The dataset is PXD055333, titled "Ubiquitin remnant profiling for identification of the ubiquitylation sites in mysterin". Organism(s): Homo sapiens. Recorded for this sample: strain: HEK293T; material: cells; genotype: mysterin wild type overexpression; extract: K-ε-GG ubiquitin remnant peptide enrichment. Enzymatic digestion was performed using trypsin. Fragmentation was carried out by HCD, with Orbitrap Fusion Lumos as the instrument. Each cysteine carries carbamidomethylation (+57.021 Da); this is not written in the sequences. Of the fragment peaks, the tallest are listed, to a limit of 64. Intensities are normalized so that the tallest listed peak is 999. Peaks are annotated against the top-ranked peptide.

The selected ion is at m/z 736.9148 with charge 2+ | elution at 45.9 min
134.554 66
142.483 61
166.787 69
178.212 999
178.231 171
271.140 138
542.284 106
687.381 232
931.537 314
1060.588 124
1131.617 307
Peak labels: 687.381 (y11++), 931.537 (y8), 1060.588 (y9), 1131.617 (y10)
Potential peptides: {"VK(gg)AEPAKIEAFR": 0.90}
PTMs: a diglycine remnant of ubiquitin on K2 | Mass error: +0.2 ppm | Share of listed intensity explained: 38% | Bonds covered: 4 of 11 | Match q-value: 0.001 | From protein: Phosphoglycerate kinase 1 (PGK1, P00558) | Protein's organism: Homo sapiens